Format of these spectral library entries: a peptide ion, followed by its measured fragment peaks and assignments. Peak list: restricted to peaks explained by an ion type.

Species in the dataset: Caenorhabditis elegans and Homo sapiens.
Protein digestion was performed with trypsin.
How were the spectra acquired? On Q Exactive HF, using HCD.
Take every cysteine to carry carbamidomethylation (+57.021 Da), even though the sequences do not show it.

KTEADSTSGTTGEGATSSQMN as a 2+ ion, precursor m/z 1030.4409
(189.088 14) [ST internal] | (216.098 60) [SQ internal] | (247.075 15) [y2-NH3] | (264.101 100) [y2] | (285.118 19) [SSQ-H2O internal]
(303.132 28) [SSQ internal] | (374.147 31) [y3-H2O] | (392.159 25) [y3] | (462.160 18) [y4-NH3] | (479.195 17) [y4]
(545.257 31) [b5] | (652.786 18) [b14-H2O^2+] | (653.278 17) [b14-NH3^2+] | (667.269 17) [y6] | (697.305 16) [b15^2+]
(733.332 20) [b7] | (747.827 24) [b16^2+] | (820.357 16) [b8] | (978.452 39) [b10] | (1079.487 22) [b11]
(1265.550 46) [b13] | (1322.552 24) [b14] | (1375.587 19) [b15-H2O] | (1393.612 44) [b15] | (1476.635 20) [b16-H2O]
(1494.650 34) [b16] | (1650.693 21) [b18-H2O] | (1796.785 23) [b19]
How sure: very high, 99%

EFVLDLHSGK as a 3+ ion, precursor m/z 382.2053
(84.045 13) [immonium E-H2O] | (84.081 21) [immonium K-NH3] | (86.097 100) [immonium L/I] | (88.040 4) [immonium D] | (102.056 8) [a1]
(110.072 22) [immonium H] | (120.081 52) [immonium F] | (129.102 25) [y1-H2O] | (130.086 15) [y1-NH3] | (147.113 26) [y1]
(185.165 35) [VL-CO internal] | (201.123 12) [LD-CO internal] | (204.134 4) [y2] | (213.160 10) [VL internal] | (225.098 4) [HS internal]
(229.118 4) [LD internal] | (249.124 10) [a2] | (251.150 5) [LH internal] | (271.157 4) [y5^2+] | (291.166 10) [y3]
(328.671 8) [y6^2+] | (366.177 5) [DLH internal] | (385.214 8) [y7^2+] | (428.225 9) [y4] | (541.303 8) [y5]
(656.338 15) [y6] | (769.420 4) [y7]
How sure: very high, 99%